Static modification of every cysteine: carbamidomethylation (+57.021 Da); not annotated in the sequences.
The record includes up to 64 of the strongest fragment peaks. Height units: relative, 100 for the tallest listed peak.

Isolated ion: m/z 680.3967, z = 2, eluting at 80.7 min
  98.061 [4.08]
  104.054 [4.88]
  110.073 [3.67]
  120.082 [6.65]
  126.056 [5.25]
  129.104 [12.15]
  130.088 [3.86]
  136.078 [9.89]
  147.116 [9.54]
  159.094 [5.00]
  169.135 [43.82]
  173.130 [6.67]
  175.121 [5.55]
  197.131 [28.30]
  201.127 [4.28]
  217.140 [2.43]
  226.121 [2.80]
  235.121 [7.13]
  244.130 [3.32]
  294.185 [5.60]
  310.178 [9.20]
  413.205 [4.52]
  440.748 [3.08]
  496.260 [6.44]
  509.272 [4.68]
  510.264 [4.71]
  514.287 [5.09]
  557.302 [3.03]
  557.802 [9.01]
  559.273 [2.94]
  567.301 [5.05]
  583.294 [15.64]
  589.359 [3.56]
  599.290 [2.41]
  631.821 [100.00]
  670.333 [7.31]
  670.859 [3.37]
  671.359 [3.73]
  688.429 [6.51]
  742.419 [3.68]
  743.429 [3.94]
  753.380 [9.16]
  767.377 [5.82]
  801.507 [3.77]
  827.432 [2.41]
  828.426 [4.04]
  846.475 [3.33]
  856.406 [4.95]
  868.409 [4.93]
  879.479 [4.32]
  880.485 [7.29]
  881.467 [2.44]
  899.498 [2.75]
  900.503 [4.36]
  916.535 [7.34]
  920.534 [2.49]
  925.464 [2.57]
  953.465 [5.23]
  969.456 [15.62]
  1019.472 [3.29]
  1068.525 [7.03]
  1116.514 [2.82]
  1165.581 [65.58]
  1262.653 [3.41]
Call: SLDKDIVALMVR
Match confidence: 75%
Next best: something unlisted (25%)
Peak labels:
916.535,y8
173.130,a2
688.429,y6
175.121,y1
104.054,M immonium
201.127,b2
801.507,y7
589.359,y5
559.273,b5
899.498,y8-NH3

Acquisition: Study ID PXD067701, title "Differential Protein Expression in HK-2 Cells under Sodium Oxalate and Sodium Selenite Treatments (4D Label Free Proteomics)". The analysed material came from Homo sapiens. Cleaved with trypsin. MS2 spectra: HCD, acquired on Q Exactive.